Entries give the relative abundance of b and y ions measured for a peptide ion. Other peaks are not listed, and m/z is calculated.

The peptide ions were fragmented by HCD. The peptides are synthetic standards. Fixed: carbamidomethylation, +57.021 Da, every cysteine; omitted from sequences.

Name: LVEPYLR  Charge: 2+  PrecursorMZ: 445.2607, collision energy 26
175.119(180) (y1)
213.160(592) (b2)
274.663(48) (y4^2)
288.203(83) (y2)
342.202(93) (b3)
388.719(33) (y6^2)
439.255(39) (b4)
451.266(48) (y3)
548.319(784) (y4)
677.362(999) (y5)
776.430(190) (y6)

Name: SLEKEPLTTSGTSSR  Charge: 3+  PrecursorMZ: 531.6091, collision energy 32
175.119(52) (y1)
201.123(317) (b2)
262.151(37) (y2)
330.166(106) (b3)
342.682(87) (b6^2)
348.170(35) (y7^2)
349.183(114) (y3)
399.224(12) (b7^2)
449.748(52) (b8^2)
450.231(209) (y4)
458.261(67) (b4)
500.271(41) (b9^2)
503.762(45) (y10^2)
507.252(758) (y5)
587.304(264) (b5)
594.284(999) (y6)
666.338(33) (b13^2)
684.356(174) (b6)
695.332(571) (y7)
696.852(45) (y13^2)
796.380(312) (y8)
797.440(248) (b7)
898.488(100) (b8)
909.464(14) (y9)
999.536(13) (b9)
1006.516(132) (y10)
1135.559(15) (y11)

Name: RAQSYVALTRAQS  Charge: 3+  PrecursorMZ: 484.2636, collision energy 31
106.050(107) (y1)
222.122(15) (b4^2)
228.146(13) (b2)
234.108(14) (y2)
303.653(49) (b5^2)
305.146(10) (y3)
338.193(30) (y6^2)
353.188(60) (b6^2)
356.204(86) (b3)
373.711(10) (y7^2)
388.706(19) (b7^2)
443.236(463) (b4)
461.247(110) (y4)
562.294(629) (y5)
573.823(71) (b10^2)
606.299(999) (b5)
609.341(31) (b11^2)
673.370(132) (b12^2)
675.378(534) (y6)
705.368(469) (b6)
746.416(879) (y7)
776.405(327) (b7)
845.484(129) (y8)
889.489(17) (b8)

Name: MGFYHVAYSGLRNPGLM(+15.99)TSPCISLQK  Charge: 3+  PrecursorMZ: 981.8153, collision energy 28
147.113(131) (y1)
189.069(64) (b2)
275.171(118) (y2)
336.138(226) (b3)
388.255(116) (y3)
475.287(228) (y4)
636.260(389) (b5)
691.837(100) (b12^2)
724.368(101) (y13^2)
735.328(565) (b6)
748.402(45) (y6)
748.859(158) (b13^2)
806.365(268) (b7)
825.896(59) (b15^2)
845.455(220) (y7)
859.440(60) (y15^2)
882.438(177) (b16^2)
932.487(107) (y8)
944.493(154) (y17^2)
969.429(125) (b8)
988.009(300) (y18^2)
1033.535(70) (y9)
1049.995(199) (b19^2)
1069.540(425) (y19^2)
1105.059(999) (y20^2)
1154.593(498) (y21^2)
1180.570(81) (y10)
1223.122(254) (y22^2)
1226.566(62) (b11)
1235.079(56) (b22^2)
1278.595(60) (b23^2)
1447.728(61) (y13)

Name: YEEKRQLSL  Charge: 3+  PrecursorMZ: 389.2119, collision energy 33
132.102(999) (y1)
219.134(610) (y2)
293.113(412) (b2)
353.680(52) (b5^2)
372.740(96) (y6^2)
417.709(127) (b6^2)
437.261(99) (y7^2)
474.251(42) (b7^2)
501.783(246) (y8^2)
517.767(55) (b8^2)
616.378(210) (y5)
706.352(48) (b5)
744.473(211) (y6)
834.410(53) (b6)
873.515(40) (y7)

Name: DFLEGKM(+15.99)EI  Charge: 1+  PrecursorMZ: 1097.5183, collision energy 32
263.103(999) (b2)
376.187(623) (b3)
408.180(318) (y3)
505.229(317) (b4)
536.275(275) (y4)
562.251(160) (b5)
593.296(445) (y5)
690.346(116) (b6)
722.339(173) (y6)
835.423(106) (y7)
837.381(205) (b7)
966.424(137) (b8)

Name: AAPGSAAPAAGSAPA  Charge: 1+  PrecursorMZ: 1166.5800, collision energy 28
258.145(55) (y3)
384.188(320) (b5)
455.225(206) (b6)
526.262(417) (b7)
623.315(103) (b8)
641.325(999) (y8)
694.352(137) (b9)
712.362(201) (y9)
909.442(588) (b12)
980.480(66) (b13)
1024.506(766) (y13)
1077.532(69) (b14)

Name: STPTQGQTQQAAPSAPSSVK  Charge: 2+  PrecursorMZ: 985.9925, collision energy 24
147.113(24) (y1)
189.087(7) (b2)
246.181(7) (y2)
333.213(14) (y3)
387.187(13) (b4)
420.245(10) (y4)
515.246(33) (b5)
517.298(322) (y5)
572.267(12) (b6)
588.335(54) (y6)
675.367(12) (y7)
700.326(45) (b7)
772.420(753) (y8)
792.902(42) (y16^2)
801.374(28) (b8)
843.457(190) (y9)
891.953(999) (y18^2)
914.494(132) (y10)
929.432(37) (b9)
942.477(17) (y19^2)
1042.553(81) (y11)
1057.491(43) (b10)
1128.528(79) (b11)
1170.611(51) (y12)
1199.565(212) (b12)
1271.659(115) (y13)
1383.650(20) (b14)
1399.718(24) (y14)
1454.687(77) (b15)
1456.739(130) (y15)
1584.798(17) (y16)
1685.845(8) (y17)
1782.898(7) (y18)
1824.872(10) (b19)